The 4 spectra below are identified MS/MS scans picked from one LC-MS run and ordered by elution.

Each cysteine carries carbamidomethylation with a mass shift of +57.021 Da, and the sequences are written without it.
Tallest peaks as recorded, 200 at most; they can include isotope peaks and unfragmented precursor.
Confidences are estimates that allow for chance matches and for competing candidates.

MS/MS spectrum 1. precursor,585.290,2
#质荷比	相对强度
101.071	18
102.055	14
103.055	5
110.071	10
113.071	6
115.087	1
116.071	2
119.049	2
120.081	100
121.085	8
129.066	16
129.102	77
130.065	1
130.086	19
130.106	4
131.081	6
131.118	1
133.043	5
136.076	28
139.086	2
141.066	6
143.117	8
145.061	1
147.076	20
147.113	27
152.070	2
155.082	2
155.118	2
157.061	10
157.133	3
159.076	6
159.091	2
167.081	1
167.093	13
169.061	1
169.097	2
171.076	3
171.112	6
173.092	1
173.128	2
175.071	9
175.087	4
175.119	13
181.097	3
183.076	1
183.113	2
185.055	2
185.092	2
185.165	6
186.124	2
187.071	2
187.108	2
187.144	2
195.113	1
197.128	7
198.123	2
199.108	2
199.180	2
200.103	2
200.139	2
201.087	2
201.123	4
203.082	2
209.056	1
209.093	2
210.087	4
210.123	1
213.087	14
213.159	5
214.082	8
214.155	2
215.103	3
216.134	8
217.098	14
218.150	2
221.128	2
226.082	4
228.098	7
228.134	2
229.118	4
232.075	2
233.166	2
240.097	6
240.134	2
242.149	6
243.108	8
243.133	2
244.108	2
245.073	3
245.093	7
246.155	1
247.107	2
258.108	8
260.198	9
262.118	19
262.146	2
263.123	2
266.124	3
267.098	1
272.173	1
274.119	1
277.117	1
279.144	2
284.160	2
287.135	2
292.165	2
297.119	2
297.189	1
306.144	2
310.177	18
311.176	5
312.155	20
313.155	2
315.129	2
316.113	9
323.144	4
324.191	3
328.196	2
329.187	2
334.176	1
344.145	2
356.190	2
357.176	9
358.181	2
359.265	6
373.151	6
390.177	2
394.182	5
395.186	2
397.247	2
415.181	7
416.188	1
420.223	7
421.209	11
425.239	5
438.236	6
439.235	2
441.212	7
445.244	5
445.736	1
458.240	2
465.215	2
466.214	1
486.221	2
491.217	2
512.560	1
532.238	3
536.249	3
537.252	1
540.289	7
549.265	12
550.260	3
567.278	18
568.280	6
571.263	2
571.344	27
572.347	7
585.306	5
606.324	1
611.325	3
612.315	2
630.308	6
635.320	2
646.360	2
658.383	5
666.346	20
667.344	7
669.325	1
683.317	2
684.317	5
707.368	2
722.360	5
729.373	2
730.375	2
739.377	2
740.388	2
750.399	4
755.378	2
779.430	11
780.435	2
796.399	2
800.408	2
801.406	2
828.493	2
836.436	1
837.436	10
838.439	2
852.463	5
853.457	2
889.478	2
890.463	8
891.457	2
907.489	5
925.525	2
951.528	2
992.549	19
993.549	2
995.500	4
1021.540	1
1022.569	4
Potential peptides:
1) FNQLVEQYK via the M+1 peak, high, 90%
Modified residues: none | Molecular formula: C54H81N13O16 | Theoretical neutral mass: 1167.5924 Da | Taxon: Homo sapiens
Identified fragments: 101.071 [imm Q], 102.055 [imm E], 120.081 [imm F], 121.085 [imm F M+1], 129.102 [y1-H2O], 130.086 [y1-NH3], 130.106 [y1-H2O M+1], 136.076 [imm Y], 147.113 [y1], 245.093 [b2-NH3], 262.118 [b2], 263.123 [b2 M+1], 292.165 [y2-H2O], 310.177 [y2], 356.190 [internal NQL], 357.176 [internal VEQ], 358.181 [internal VEQ M+1], 373.151 [b3-NH3], 390.177 [b3], 420.223 [y3-H2O], 421.209 [y3-NH3], 438.236 [y3], 439.235 [y3 M+1], 445.244 [y7-H2O++], 445.736 [y7-NH3++], 549.265 [y4-H2O], 567.278 [y4], 568.280 [y4 M+1], 666.346 [y5], 667.344 [y5 M+1], 779.430 [y6], 780.435 [y6 M+1], 889.478 [y7-H2O], 890.463 [y7-NH3], 907.489 [y7], 1021.540 [y8]

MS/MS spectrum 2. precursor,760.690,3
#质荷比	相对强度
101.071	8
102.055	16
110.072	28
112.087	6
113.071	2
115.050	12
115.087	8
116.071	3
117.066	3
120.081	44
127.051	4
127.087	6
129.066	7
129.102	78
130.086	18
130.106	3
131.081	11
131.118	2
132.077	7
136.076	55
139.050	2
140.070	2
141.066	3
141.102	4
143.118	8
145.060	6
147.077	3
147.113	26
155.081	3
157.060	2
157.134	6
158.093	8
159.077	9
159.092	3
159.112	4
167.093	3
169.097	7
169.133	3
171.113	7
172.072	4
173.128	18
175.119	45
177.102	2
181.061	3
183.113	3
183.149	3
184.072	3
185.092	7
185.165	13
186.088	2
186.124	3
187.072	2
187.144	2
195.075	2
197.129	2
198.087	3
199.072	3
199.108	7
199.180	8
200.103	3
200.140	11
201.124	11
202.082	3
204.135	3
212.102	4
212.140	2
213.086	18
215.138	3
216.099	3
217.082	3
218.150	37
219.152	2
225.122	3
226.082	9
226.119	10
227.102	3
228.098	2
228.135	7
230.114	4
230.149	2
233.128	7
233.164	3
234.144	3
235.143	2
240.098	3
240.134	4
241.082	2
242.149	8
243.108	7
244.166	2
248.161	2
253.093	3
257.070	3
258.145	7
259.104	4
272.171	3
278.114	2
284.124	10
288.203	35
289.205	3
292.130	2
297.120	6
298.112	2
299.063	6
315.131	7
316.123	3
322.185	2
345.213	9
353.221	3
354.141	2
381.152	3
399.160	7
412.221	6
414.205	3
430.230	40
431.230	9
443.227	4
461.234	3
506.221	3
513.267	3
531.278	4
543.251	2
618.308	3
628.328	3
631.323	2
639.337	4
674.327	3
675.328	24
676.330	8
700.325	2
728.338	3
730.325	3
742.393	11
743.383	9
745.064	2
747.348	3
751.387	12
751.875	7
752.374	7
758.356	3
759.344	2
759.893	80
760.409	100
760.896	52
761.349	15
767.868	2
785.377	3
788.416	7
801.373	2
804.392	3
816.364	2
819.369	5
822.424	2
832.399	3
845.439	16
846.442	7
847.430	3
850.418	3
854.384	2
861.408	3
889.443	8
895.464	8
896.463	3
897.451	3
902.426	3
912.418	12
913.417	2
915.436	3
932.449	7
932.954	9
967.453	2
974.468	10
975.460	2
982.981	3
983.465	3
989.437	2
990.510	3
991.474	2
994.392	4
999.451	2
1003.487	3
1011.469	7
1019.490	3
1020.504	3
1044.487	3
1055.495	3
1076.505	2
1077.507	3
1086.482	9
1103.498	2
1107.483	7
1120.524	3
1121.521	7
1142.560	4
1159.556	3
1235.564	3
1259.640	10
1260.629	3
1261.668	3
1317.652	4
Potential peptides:
1) GGGSGTSLEREQFEGLGSTPDAK, high, 90%
Modified residues: none | Molecular formula: C94H150N28O38 | Theoretical neutral mass: 2279.0666 Da | Taxon: Homo sapiens
Identified fragments: 101.071 [imm Q], 102.055 [imm E], 112.087 [imm R-NH3], 115.050 [b2], 120.081 [imm F], 129.102 [y1-H2O], 130.086 [y1-NH3], 130.106 [y1-H2O M+1], 147.113 [y1], 167.093 [y3++], 172.072 [b3], 184.072 [internal GGS-H2O], 200.140 [y2-H2O], 201.124 [y2-NH3], 202.082 [internal GGS], 218.150 [y2], 219.152 [y2 M+1], 228.135 [internal GLG], 240.134 [internal LGS-H2O], 258.145 [internal LGS], 259.104 [b4], 284.124 [internal PDA], 298.112 [b5-H2O], 316.123 [b5], 399.160 [b6-H2O], 412.221 [y4-H2O], 430.230 [y4], 431.230 [y4 M+1], 513.267 [y5-H2O], 531.278 [y5], 543.251 [internal EREQ], 618.308 [y6], 675.328 [y7], 676.330 [y7 M+1], 788.416 [y8], 832.399 [y15++], 845.439 [y9], 846.442 [y9 M+1], 902.426 [b10], 932.449 [y17++], 932.954 [y17++ M+1], 974.468 [y10], 982.981 [y18++]

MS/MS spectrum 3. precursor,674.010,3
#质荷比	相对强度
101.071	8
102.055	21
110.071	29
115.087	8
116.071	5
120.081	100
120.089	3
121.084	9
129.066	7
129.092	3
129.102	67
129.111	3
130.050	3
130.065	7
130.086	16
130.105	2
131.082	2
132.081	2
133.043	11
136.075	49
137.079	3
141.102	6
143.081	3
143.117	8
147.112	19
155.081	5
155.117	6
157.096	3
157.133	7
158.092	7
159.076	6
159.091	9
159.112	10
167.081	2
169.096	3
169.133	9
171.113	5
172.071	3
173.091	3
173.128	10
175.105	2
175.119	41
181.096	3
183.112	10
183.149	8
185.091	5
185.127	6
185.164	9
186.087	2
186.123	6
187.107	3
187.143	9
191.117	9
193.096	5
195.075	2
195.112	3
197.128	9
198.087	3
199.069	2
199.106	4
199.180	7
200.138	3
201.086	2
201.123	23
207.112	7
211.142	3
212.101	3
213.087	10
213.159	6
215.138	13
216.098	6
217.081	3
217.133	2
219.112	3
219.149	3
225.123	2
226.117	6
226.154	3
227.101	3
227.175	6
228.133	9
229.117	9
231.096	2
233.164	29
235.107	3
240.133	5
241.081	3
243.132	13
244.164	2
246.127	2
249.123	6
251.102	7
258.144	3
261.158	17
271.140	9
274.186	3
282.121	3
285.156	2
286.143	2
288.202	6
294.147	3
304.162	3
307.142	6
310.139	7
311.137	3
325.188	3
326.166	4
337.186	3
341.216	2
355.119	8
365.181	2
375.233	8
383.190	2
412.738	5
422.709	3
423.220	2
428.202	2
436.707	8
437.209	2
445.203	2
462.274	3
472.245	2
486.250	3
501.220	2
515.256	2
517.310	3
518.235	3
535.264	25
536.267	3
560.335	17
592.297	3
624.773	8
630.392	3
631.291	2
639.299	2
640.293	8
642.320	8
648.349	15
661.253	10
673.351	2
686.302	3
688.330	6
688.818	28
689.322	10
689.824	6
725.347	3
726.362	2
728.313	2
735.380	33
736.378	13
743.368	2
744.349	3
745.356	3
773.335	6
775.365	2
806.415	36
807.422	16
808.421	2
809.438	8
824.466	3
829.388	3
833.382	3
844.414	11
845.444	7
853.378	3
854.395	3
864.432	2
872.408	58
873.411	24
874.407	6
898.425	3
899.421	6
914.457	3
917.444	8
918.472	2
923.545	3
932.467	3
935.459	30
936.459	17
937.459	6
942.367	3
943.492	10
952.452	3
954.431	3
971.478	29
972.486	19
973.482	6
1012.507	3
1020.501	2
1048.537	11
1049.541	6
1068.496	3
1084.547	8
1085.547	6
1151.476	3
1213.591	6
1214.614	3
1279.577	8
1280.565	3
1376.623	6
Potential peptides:
1) VQREETEVLEASLCSLR via the M+1 peak, high, 90%
Modified residues: only the fixed ones | Molecular formula: C83H143N25O31S | Theoretical neutral mass: 2018.0103 Da | Taxon: Homo sapiens
Identified fragments: 101.071 [imm Q], 102.055 [imm E], 129.111 [imm R], 133.043 [imm C(cam)], 158.092 [y1-NH3], 175.119 [y1], 200.138 [a2], 228.133 [b2], 288.202 [y2], 375.233 [y3], 436.707 [b7++], 437.209 [b7++ M+1], 518.235 [y4-NH3], 535.264 [y4], 536.267 [y4 M+1], 642.320 [b5], 648.349 [y5], 725.347 [b6-H2O], 735.380 [y6], 736.378 [y6 M+1], 743.368 [b6], 745.356 [y13-NH3++], 806.415 [y7], 807.422 [y7 M+1], 808.421 [y7 M+2], 844.414 [a7], 854.395 [b7-H2O], 872.408 [b7], 873.411 [b7 M+1], 874.407 [b7 M+2], 917.444 [y8-H2O], 935.459 [y8], 936.459 [y8 M+1], 937.459 [y8 M+2], 971.478 [b8], 972.486 [b8 M+1], 973.482 [b8 M+2], 1048.537 [y9], 1049.541 [y9 M+1], 1084.547 [b9], 1085.547 [b9 M+1], 1213.591 [b10]

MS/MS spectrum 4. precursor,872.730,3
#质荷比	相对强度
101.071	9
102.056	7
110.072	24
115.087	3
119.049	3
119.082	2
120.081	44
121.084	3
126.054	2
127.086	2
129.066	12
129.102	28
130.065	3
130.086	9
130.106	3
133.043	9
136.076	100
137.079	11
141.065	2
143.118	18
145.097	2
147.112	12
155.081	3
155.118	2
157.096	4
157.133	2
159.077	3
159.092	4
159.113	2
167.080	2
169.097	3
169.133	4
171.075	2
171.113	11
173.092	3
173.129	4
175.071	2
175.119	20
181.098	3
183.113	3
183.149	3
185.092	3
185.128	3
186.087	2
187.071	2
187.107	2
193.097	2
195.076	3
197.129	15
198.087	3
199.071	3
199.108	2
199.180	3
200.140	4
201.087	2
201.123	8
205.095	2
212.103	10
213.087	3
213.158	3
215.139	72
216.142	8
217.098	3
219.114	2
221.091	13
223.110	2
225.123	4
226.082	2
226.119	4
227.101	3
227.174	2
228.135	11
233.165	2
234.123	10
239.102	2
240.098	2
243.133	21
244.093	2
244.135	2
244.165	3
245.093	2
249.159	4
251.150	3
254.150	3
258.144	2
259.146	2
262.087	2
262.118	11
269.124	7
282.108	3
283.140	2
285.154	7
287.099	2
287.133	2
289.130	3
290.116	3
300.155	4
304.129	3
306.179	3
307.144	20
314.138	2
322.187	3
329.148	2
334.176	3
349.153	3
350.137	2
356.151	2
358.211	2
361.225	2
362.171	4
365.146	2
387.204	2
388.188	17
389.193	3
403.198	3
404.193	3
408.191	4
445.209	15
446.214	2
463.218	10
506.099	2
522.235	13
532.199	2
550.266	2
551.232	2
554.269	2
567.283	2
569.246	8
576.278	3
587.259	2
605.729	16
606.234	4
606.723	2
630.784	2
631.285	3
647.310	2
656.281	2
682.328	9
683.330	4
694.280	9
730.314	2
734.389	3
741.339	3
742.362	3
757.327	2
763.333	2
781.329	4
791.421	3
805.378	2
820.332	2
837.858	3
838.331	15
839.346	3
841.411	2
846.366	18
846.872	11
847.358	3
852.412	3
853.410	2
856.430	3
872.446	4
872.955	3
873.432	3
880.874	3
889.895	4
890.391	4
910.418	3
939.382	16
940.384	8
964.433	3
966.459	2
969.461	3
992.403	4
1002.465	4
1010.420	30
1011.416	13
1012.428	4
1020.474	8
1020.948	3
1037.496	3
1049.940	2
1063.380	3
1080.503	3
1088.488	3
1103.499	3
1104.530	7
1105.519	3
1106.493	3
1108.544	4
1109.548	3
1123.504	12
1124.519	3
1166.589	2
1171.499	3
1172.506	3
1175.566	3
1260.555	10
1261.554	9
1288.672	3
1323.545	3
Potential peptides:
1) EIYGIN(+0.98)FSPNGYHIATGSGDNTCK, high, 85%
2) EIYGINFSPNGYHIATGSGDNTCK via the M+1 peak, very low, 10%
Either deamidation, or the instrument picked a heavier isotope.
Modified residues: deamidation on N6 | Molecular formula: C113H166N30O40S | Theoretical neutral mass: 2615.1598 Da | Taxon: Homo sapiens
Identified fragments under the best match: 102.056 [a1], 110.072 [imm H], 120.081 [imm F], 121.084 [imm F M+1], 129.102 [y1-H2O], 130.086 [y1-NH3], 130.106 [y1-H2O M+1], 133.043 [imm C(cam)], 136.076 [imm Y], 137.079 [imm Y M+1], 141.065 [internal TG-H2O], 143.118 [internal GI-CO], 145.097 [internal AT-CO], 147.112 [y1], 155.081 [internal AT-H2O], 157.096 [internal SP-CO], 157.133 [internal IA-CO], 159.077 [internal TG], 167.080 [internal SP-H2O], 171.113 [internal GI], 173.092 [internal AT], 185.092 [internal SP], 185.128 [internal IA], 193.097 [internal YG-CO], 212.103 [internal PN], 215.139 [a2], 216.142 [a2 M+1], 221.091 [internal YG], 225.123 [b2-H2O], 243.133 [b2], 244.135 [b2 M+1], 251.150 [internal HI], 262.087 [internal TC], 269.124 [internal PNG], 287.099 [internal GDN], 290.116 [y2-NH3], 307.144 [y2], 322.187 [internal HIA], 334.176 [internal IYG], 388.188 [b3-H2O], 389.193 [b3-H2O M+1], 408.191 [y3], 445.209 [b4-H2O], 446.214 [b4-H2O M+1], 463.218 [b4], 522.235 [y4], 569.246 [internal PNGYH], 630.784 [y12++], 631.285 [y12++ M+1], 682.328 [internal PNGYHI], 683.330 [internal PNGYHI M+1], 694.280 [y6], 820.332 [y8-H2O], 837.858 [y16-NH3++], 838.331 [y8], 846.366 [y16++], 846.872 [y16++ M+1], 880.874 [y17-H2O++], 889.895 [y17++], 890.391 [y17++ M+1], 939.382 [y9], 940.384 [y9 M+1], 992.403 [y10-H2O], 1010.420 [y10], 1011.416 [y10 M+1], 1020.948 [y19++], 1106.493 [y11-NH3], 1123.504 [y11], 1260.555 [y12], 1261.554 [y12 M+1]

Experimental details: Source species: Homo sapiens. Sample details: strain: HUVEC (primary human umbilical vein endothelial cells); material: endothelial cells; treatment: interleukin 1-beta; extract: nuclear protein fraction; method: label-free DDA, Q Exactive. Enzyme used for proteolysis: trypsin. Fragmentation = HCD.